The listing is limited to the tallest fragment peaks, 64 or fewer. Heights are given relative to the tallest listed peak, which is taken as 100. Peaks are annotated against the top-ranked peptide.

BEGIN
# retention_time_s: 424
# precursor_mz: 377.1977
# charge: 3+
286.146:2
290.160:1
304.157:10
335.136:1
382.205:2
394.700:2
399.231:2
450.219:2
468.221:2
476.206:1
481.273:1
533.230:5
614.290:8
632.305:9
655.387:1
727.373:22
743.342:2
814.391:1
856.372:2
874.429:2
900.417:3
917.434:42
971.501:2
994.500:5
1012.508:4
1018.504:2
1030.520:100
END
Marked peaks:
y2+	304.157
y4+	476.206
y5+	533.230
y7++	394.700
y8+	917.434
y9+	1030.520
y2-H2O+	286.146
y6-H2O+	614.290
y8-NH3+	900.417
y8-H2O++	450.219
y9-H2O+	1012.508
b4-NH3+	481.273
internal-LER	399.231
Call: VLERVGGDER (firm)
PTMs: none
Backbone bonds with an ion: 6 of 9
Measured neutral mass: 1128.571 Da
Specificity: one end was not made by the enzyme

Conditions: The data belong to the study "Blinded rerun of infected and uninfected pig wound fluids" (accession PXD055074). Material from Sus scrofa domesticus was analysed. Blinded re-analysis of 12 day-1 wound fluid samples from minipig partial thickness wounds that were infected with Staphylococcus aureus, Pseudomonas aeruginosa, or left uninfected (4 per group), to test whether the peptide extraction and LC-MS/MS peptidomics workflow is reproducible. Sample order was randomized and the key kept secret. Conditions of this sample: material: wound fluid from dressing; time: 24 hours post infection (day 1); extract: endogenous peptides (30 kDa filtrate). Digestion was done with trypsin. Source instrument: timsTOF HT.